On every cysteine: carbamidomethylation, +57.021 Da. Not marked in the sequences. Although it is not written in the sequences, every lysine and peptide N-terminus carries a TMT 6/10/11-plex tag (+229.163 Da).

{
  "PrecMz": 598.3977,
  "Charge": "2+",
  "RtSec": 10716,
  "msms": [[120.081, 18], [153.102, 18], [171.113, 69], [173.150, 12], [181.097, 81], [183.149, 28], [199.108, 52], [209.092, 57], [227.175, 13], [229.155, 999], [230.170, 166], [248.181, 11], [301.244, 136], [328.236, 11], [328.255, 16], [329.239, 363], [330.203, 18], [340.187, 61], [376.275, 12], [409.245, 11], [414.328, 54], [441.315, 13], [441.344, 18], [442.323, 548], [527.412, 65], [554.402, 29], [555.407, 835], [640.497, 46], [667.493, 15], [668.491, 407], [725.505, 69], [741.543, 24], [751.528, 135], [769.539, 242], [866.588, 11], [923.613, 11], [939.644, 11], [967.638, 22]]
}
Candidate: VILITPTPL
Chance of being right: 0.99
Modifications: only the fixed ones; Matched intensity: 92%; Bond coverage: 7 of 8; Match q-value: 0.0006; Protein: Isoamyl acetate-hydrolyzing esterase 1 homolog (IAH1, Q2TAA2); Position in protein: 128-136; Observed mass: 1194.781 Da; Specificity: one end was not made by the enzyme
Fragment assignments: int(TP-28) = 171.11 | int(TP-18) = 181.10 | int(TP) = 199.11 | int(IL) = 227.18 | y2 = 229.16 | cleaved tag = 230.17 | a1 = 301.24 | b1 = 329.24 | y3 = 330.20 | y4-18 = 409.25 | a2 = 414.33 | b2 = 442.32 | a3 = 527.41 | b3 = 555.41 | a4 = 640.50 | b4 = 668.49 | a5 = 741.54 | b5-18 = 751.53 | b5 = 769.54 | b6 = 866.59 | a7 = 939.64 | b7 = 967.64

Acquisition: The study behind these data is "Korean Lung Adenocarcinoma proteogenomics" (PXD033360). Source species: Homo sapiens. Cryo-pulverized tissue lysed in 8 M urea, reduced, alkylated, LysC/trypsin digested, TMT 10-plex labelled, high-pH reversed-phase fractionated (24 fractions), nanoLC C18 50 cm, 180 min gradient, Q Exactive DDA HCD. The sample: material: lung tissue; clinical group: never-smoker lung adenocarcinoma without EGFR or ALK alteration; extract: tryptic peptides, high-pH reversed-phase fraction, global proteome; fraction: 4. Digested with trypsin. Peptides were fragmented with HCD and the spectra were recorded on Q Exactive.